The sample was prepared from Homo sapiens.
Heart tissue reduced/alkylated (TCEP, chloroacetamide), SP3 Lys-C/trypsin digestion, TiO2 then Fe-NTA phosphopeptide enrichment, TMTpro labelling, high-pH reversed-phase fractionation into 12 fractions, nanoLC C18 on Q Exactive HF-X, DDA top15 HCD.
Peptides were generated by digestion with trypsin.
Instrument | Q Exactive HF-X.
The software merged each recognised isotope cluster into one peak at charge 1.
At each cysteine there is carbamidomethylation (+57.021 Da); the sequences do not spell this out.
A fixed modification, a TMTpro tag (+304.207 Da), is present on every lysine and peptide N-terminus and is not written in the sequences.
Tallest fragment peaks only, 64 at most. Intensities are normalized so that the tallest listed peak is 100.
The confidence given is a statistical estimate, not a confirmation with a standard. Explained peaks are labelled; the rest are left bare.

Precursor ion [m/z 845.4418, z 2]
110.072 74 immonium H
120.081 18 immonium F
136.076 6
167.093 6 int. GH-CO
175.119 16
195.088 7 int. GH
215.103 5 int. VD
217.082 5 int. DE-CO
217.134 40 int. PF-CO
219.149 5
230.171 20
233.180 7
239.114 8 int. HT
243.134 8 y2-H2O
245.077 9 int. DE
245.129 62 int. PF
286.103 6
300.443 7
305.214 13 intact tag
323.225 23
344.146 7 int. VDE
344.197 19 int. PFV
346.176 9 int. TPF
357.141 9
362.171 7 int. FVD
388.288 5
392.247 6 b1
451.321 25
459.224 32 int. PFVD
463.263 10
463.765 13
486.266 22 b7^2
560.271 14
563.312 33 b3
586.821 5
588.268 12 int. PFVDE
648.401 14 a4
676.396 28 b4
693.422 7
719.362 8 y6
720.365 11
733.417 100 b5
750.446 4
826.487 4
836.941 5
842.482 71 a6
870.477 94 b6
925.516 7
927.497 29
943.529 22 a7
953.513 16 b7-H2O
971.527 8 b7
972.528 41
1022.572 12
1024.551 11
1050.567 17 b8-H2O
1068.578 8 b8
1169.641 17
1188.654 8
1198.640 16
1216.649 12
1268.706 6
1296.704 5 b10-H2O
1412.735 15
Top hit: SGNLGHTPFVDEL (almost certain)
PTMs: only the fixed ones; Elemental formula: C69[13C]7H117N17[15N]2O24; Theoretical neutral mass: 1688.8694 Da; Protein's organism: Homo sapiens; Neutral mass: 1688.869 Da; Cleavage: one end was not made by the enzyme; Order not fixed by the main ion series: G2-N3, F9-L13